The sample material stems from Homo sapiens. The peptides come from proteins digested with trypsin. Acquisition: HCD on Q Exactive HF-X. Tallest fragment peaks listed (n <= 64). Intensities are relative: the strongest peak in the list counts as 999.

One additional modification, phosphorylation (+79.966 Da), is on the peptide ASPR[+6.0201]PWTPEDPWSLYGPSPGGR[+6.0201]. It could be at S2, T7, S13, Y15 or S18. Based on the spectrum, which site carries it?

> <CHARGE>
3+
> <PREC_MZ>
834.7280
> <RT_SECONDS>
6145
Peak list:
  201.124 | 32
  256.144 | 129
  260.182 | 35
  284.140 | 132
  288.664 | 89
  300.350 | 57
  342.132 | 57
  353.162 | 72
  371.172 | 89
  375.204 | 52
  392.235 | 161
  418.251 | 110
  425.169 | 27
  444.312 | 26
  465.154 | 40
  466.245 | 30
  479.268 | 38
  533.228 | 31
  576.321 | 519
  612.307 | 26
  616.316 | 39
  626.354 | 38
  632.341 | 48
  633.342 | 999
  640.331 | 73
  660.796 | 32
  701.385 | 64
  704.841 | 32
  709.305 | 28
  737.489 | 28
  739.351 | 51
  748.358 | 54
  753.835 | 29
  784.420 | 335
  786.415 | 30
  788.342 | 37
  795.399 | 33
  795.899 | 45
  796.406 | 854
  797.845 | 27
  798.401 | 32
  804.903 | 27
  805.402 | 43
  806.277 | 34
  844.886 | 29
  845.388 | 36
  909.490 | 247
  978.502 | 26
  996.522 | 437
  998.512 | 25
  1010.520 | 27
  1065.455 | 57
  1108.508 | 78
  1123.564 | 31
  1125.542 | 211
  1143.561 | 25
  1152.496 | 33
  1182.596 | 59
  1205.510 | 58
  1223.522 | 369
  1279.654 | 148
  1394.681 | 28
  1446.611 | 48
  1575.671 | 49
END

The evidence from b4 at 418.251 and b6 at 701.385 fits T7 and not S2. The ions y10 at 996.522, b10 at 1223.522 and y12 at 1279.654 fit T7 and not S13. T7, not Y15, is consistent with y8 at 796.406, y10 at 996.522 and b10 at 1223.522. Site = T7; peptide = ASPR[+6.0201]PWT[+79.9663]PEDPWSLYGPSPGGR[+6.0201].

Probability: 0.99
Peaks accounted for: y4 (392.235) | y5 (479.268) | y6 (576.321) | y6^2+ (288.664) | y7 (633.342) | y8 (796.406) | y9 (909.490) | y10 (996.522) | y11 (1182.596) | y12 (1279.654) | y12^2+ (640.331) | y13 (1394.681) | b4 (418.251) | b6 (701.385) | b10 (1223.522) | b11^2+ (660.796) | b12^2+ (753.835) | y7-NH3 (616.316) | y10-H2O (978.502) | y20-H3PO4^2+ (1123.564) | b7-H3PO4 (784.420) | b9-H3PO4 (1010.520) | b10-H3PO4 (1125.542) | b10-H2O (1205.510) | b12-H3PO4^2+ (704.841) | b13-H2O (1575.671) | b13-H3PO4^2+ (748.358) | b13-H2O^2+ (788.342) | b14-H3PO4^2+ (804.903) | b14-H2O^2+ (844.886) | int(SL) (201.124) | int(PW-CO) (256.144) | int(PR[+6.0201]) (260.182) | int(PW) (284.140) | int(PED) (342.132) | int(PWS-H2O) (353.162) | int(PWS) (371.172) | int(PWT[+79.9663]) (465.154) | int(PWT[+79.9663]PED) (806.277) | b14-H3PO4^2+ iso1 (805.402) | b14-H2O^2+ iso1 (845.388)